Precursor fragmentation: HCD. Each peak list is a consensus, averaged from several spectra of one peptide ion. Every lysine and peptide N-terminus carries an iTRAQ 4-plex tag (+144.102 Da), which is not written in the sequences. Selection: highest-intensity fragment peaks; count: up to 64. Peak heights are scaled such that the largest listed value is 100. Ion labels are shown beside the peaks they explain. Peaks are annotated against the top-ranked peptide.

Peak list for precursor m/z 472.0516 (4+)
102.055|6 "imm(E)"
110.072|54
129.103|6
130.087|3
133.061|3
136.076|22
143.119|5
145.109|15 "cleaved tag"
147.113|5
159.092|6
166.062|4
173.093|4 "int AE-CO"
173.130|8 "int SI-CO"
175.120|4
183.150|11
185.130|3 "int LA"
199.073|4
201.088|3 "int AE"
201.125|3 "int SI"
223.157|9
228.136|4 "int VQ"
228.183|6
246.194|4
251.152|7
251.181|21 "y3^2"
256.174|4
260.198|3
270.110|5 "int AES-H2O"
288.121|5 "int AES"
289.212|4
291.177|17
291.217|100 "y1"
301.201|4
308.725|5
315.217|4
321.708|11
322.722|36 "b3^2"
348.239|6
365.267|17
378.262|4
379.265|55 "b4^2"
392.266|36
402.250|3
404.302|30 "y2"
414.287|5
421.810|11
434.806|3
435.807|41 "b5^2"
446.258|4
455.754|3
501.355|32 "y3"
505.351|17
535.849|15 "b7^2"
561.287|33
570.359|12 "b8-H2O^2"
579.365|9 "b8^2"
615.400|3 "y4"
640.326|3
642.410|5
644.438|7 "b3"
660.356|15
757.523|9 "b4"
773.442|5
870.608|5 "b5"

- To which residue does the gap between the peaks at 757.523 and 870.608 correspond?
  It works out to 113.085, which fits leucine or isoleucine (L/I) (residue mass 113.084).

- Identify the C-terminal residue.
  K = lysine.

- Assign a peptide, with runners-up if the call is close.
  KVQLLAESINPIK
Reliability: secure, 99%

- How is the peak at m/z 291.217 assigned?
  The signal at m/z 291.217 is annotated y1: the last residue (K), charge 1+.

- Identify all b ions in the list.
  b3, b4, b5, b7 and b8.

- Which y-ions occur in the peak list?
  y1, y2, y3 and y4.